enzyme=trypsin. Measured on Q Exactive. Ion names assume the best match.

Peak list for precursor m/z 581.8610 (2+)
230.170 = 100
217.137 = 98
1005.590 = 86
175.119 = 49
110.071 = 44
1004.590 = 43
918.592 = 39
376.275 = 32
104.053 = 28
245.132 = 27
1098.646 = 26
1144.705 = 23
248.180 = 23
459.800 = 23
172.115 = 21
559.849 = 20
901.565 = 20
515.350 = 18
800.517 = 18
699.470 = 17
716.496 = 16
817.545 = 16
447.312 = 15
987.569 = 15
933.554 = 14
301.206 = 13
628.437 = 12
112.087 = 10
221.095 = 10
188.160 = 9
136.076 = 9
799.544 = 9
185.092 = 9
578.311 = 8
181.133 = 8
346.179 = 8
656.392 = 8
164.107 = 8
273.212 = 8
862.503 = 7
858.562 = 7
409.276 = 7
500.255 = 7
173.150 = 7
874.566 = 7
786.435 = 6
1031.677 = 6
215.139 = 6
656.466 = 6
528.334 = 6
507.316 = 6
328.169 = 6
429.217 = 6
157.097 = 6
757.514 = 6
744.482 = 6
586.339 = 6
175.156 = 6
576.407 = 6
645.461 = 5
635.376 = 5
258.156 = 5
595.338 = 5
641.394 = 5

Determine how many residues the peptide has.
The peptide has 8 residues.

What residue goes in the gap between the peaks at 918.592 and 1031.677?
For a gap of 113.085, the match is leucine or isoleucine (L/I), with residue mass 113.084.

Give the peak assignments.
104.053 immonium M; 112.087 immonium R-NH3; 175.119 y1; 217.137 a2; 230.170 tag ion; 245.132 b2; 328.169 b3-H2O; 346.179 b3; 409.276 y5++; 429.217 b4-H2O; 459.800 y6++; 500.255 b5-H2O; 515.350 y2-NH3; 628.437 y3-NH3; 645.461 y3; 699.470 y4-NH3; 716.496 y4; 800.517 y5-NH3; 817.545 y5; 901.565 y6-NH3; 918.592 y6; 1031.677 y7

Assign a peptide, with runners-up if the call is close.
MLTTAIK[+229.1629]R
Confidence: 99%

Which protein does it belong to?
Small ribosomal subunit protein bS18 (rpsR, P66467), residues 59 to 66.

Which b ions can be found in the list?
b2 and b3.

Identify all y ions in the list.
y1, y3, y4, y5, y6 and y7.